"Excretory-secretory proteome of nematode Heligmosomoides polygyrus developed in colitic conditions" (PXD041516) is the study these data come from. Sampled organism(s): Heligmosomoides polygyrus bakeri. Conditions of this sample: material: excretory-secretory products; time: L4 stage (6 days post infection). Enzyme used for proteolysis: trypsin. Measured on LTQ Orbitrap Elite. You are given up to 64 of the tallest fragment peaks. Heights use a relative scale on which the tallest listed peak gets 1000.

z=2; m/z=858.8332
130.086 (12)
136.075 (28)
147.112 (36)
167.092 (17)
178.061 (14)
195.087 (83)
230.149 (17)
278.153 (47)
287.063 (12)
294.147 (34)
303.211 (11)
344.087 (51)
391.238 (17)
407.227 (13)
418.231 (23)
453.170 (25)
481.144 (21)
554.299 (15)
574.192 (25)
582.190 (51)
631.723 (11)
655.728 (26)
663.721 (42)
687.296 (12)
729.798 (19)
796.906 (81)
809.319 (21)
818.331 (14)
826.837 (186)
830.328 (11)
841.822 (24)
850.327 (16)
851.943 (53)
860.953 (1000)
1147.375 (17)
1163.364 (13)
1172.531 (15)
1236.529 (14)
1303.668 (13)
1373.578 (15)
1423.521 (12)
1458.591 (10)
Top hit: GHC[Methylthio]HM[Oxidation]ENYEYLMK
How sure: fairly high, 95%
Modifications: methylthio (MMTS) blocking on C3 and oxidation on M5
Calculated monoisotopic mass: 1715.6564 Da
Mass error: -2.7 ppm
Backbone bonds with an ion: 8 of 12
Protein: ShKT domain-containing protein (HPBE_LOCUS3711, A0A183FC18)
Order not fixed by the main ion series: M5-E9
Identified fragments: 147.112 = y1 | 278.153 = y2 | 391.238 = y3 | 554.299 = y4 | 1236.529 = y9 | 1373.578 = y10 | 687.296 = y10(2+) | 830.328 = y12(2+) | 195.087 = b2 | 344.087 = b3 | 481.144 = b4 | 1163.364 = b9 | 582.190 = b9(2+) | 663.721 = b10(2+) | 130.086 = y1-NH3 | 1172.531 = y9-CH4SO | 1458.591 = y11-CH4SO | 167.092 = a2 | 826.837 = p-CH4SO(2+) | 850.327 = p-NH3(2+) | 136.075 = imm(Y)